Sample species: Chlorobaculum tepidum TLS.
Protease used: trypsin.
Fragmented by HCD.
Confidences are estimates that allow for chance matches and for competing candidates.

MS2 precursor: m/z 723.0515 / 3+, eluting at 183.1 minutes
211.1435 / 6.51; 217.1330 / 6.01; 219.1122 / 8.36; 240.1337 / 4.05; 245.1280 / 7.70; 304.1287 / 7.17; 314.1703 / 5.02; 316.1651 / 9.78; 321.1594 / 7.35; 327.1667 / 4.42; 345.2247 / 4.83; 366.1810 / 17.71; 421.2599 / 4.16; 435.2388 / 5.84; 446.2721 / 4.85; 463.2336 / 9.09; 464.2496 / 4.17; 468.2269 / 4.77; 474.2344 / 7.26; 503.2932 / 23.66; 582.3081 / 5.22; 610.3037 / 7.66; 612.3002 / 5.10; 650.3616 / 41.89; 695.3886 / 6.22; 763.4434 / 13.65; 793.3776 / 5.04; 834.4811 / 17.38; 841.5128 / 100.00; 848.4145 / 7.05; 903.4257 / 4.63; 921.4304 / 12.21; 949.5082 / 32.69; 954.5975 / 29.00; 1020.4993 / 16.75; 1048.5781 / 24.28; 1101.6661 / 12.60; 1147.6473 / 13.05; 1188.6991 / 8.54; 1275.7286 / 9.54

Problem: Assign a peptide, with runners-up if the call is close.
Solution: TAVGATEYQVVVDAIFGTGIR (99%)

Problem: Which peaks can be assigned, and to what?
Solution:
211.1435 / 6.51 [?]; 217.1330 / 6.01 [?]; 219.1122 / 8.36 [?]; 240.1337 / 4.05 [?]; 245.1280 / 7.70 [?]; 304.1287 / 7.17 [?]; 314.1703 / 5.02 [int. VVD]; 316.1651 / 9.78 [?]; 321.1594 / 7.35 [?]; 327.1667 / 4.42 [?]; 345.2247 / 4.83 [y3]; 366.1810 / 17.71 [?]; 421.2599 / 4.16 [?]; 435.2388 / 5.84 [?]; 446.2721 / 4.85 [y4]; 463.2336 / 9.09 [?]; 464.2496 / 4.17 [?]; 468.2269 / 4.77 [?]; 474.2344 / 7.26 [?]; 503.2932 / 23.66 [y5]; 582.3081 / 5.22 [?]; 610.3037 / 7.66 [?]; 612.3002 / 5.10 [b7-H2O]; 650.3616 / 41.89 [y6]; 695.3886 / 6.22 [?]; 763.4434 / 13.65 [y7]; 793.3776 / 5.04 [b8]; 834.4811 / 17.38 [y8]; 841.5128 / 100.00 [?]; 848.4145 / 7.05 [?]; 903.4257 / 4.63 [b9-H2O]; 921.4304 / 12.21 [b9]; 949.5082 / 32.69 [y9]; 954.5975 / 29.00 [?]; 1020.4993 / 16.75 [b10]; 1048.5781 / 24.28 [y10]; 1101.6661 / 12.60 [?]; 1147.6473 / 13.05 [y11]; 1188.6991 / 8.54 [?]; 1275.7286 / 9.54 [?]

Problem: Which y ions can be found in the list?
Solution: y3, y4, y5, y6, y7, y8, y9, y10 and y11.